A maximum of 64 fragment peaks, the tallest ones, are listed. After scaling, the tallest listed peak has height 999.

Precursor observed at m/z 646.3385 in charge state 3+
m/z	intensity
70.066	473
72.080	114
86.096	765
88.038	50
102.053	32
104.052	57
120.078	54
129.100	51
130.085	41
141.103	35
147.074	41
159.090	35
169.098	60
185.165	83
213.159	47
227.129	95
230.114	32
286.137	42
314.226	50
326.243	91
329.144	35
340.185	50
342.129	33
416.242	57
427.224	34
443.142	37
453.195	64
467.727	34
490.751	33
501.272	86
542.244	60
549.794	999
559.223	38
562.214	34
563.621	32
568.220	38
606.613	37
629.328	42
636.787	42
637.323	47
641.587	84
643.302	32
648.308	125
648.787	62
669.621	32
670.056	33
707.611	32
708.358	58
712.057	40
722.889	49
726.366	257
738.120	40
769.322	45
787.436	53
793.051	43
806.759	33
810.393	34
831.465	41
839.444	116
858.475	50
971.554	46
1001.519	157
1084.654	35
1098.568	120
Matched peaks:
  1001.519 y9
  1098.568 y10
  549.794 y10 2+
  342.129 b3
  542.244 b5
  726.366 b7
  839.444 b8
  130.085 y1-NH3
  637.323 b6-H2O
  708.358 b7-H2O
  88.038 a1
  340.185 int. PEL
  453.195 int. PPEE
  568.220 int. PPEED
  70.066 immonium P
  86.096 immonium L/I
  102.053 immonium E
Top hit: DPELSIAIPPEEDIASIK
P(correct): 90%
Other contenders: none close
Chemical formula: C86H141N19O31
Share of listed intensity explained: 59%
Bond coverage: 5 of 17
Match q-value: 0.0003
Species: Methylotuvimicrobium alcaliphilum

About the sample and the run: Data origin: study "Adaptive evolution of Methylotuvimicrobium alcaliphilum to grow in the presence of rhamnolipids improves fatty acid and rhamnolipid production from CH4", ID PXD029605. Organism(s): Methylotuvimicrobium alcaliphilum 20Z. Peptides were generated by digestion with trypsin. Instrument for these spectra: 6550 iFunnel Q-TOF LC/MS.